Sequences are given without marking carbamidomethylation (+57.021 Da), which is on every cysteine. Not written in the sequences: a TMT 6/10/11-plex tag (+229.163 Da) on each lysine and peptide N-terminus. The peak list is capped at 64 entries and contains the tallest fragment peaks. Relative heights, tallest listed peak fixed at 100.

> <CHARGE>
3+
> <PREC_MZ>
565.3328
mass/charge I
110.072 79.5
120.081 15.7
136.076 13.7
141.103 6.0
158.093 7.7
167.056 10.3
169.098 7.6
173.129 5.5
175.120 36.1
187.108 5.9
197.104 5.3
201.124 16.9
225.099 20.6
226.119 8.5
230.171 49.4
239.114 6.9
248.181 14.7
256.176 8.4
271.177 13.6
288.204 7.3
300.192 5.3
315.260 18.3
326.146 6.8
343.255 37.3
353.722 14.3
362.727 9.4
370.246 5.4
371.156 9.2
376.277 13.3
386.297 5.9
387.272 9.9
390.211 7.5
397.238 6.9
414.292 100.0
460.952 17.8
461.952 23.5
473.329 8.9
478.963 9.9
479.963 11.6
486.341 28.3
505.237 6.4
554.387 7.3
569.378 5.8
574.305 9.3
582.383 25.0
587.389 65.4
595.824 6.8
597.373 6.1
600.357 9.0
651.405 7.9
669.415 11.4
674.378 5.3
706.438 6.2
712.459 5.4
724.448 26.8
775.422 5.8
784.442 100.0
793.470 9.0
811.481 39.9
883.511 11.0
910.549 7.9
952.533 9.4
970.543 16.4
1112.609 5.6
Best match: IAPASN(deam)VSHTVVLR, 0.99
Modifications: deamidation on N6
Elemental formula: C72[13C]4H129N20[15N]O22
Monoisotopic mass: 1692.9726 Da
Precursor mass error: +2.4 ppm
Intensity explained: 81%
Bond coverage: 12 of 13
Taxon: Mus musculus
Ion assignments: 110.07 -> imm H | 141.10 -> internal-AP-CO | 158.09 -> y1-NH3 | 169.10 -> internal-AP | 173.13 -> internal-TV-CO | 175.12 -> y1 | 187.11 -> internal-VS | 197.10 -> internal-SH-CO | 201.12 -> internal-TV | 225.10 -> internal-SH | 230.17 -> cleaved tag | 239.11 -> internal-HT | 271.18 -> y2-NH3 | 288.20 -> y2 | 300.19 -> internal-TVV | 315.26 -> a1 | 326.15 -> internal-SHT | 343.26 -> b1 | 353.72 -> y6-H2O^2+ | 362.73 -> y6^2+ | 370.25 -> y3-NH3 | 371.16 -> internal-PASN(deam) | 386.30 -> a2 | 387.27 -> y3 | 397.24 -> y7-H2O^2+ | 414.29 -> b2 | 486.34 -> y4 | 554.39 -> a4 | 569.38 -> y5-H2O | 582.38 -> b4 | 587.39 -> y5 | 595.82 -> b10-H2O^2+ | 651.41 -> b5-H2O | 669.42 -> b5 | 706.44 -> y6-H2O | 724.45 -> y6 | 784.44 -> b6 | 793.47 -> y7-H2O | 811.48 -> y7 | 883.51 -> b7 | 910.55 -> y8 | 952.53 -> b8-H2O | 970.54 -> b8 | 1112.61 -> y10

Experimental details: The sample was taken from Mus musculus. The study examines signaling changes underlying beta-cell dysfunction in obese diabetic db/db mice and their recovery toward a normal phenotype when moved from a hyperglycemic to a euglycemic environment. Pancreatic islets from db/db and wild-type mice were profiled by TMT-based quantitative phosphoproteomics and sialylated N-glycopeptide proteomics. Conditions of this sample: strain: C57BL/6J; material: pancreatic islets.